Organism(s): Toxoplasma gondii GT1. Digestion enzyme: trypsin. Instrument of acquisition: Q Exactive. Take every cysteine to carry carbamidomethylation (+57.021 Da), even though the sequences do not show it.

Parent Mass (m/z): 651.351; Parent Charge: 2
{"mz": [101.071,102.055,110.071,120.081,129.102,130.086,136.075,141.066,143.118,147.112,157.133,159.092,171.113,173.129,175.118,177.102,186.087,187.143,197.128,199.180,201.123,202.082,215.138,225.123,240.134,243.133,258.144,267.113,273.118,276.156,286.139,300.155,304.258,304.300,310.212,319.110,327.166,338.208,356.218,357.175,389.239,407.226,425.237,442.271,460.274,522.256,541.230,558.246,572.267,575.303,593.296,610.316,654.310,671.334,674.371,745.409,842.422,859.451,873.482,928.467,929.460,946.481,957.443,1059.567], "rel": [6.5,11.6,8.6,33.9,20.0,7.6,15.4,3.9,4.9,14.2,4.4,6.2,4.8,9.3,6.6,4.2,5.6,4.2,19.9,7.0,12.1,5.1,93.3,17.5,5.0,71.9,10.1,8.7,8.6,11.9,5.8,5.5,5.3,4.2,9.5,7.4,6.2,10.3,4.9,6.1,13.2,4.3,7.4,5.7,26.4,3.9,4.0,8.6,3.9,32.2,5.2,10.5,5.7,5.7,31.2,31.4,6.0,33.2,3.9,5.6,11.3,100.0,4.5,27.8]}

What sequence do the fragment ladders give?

Taking the precursor at m/z 651.351 with its charge of 2+, we get a neutral mass of 1300.687 Da.

From a start of water plus a proton (19.018), the y ions read from the C-terminal end:
y1 147.112: +128.094 = K
y2 276.156: +129.044 = E
y3 389.239: +113.083 = L/I
y4 460.274: +71.035 = A
y5 575.303: +115.029 = D
y6 674.371: +99.068 = V
y7 745.409: +71.038 = A
y8 859.451: +114.042 = N
y9 946.481: +87.030 = S
y10 1059.567: +113.086 = L/I
Subtracting the last y ion from MH+: 242.13 = maybe E + L/I, or K + N; order not shown

b ions in order from the N-terminus, measured from a proton (1.007):
b2 243.133: +242.126 = maybe E + L/I, or K + N; order not shown
b3 356.218: +113.085 = L/I
b(n) 842.422: +486.204 = an unassigned stretch

These singly charged ions give only part of the sequence: [gap 242.126]LSNAVDALEK. Leu and Ile weigh the same, so both are written L.

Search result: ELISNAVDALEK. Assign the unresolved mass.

Gap 242.126 -> EL (242.127)
Its calculated mass is 1300.687 Da, and the precursor gives 1300.687.

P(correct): 99%
Annotated peaks:
m/z 102.055: a1
m/z 129.102: y1-H2O
m/z 130.086: y1-NH3
m/z 143.118: int. AV-CO
m/z 147.112: y1
m/z 171.113: int. AV
m/z 173.129: int. IS-CO
m/z 186.087: int. NA
m/z 201.123: int. IS
m/z 202.082: int. SN
m/z 215.138: a2
m/z 225.123: b2-H2O
m/z 243.133: b2
m/z 258.144: y2-H2O
m/z 273.118: int. SNA
m/z 276.156: y2
m/z 286.139: int. AVD
m/z 300.155: int. DAL
m/z 338.208: b3-H2O
m/z 356.218: b3
m/z 357.175: int. AVDA
m/z 389.239: y3
m/z 425.237: b4-H2O
m/z 460.274: y4
m/z 575.303: y5
m/z 610.316: b6-H2O
m/z 674.371: y6
m/z 745.409: y7
m/z 842.422: b8
m/z 859.451: y8
m/z 928.467: y9-H2O
m/z 929.460: y9-NH3
m/z 946.481: y9
m/z 1059.567: y10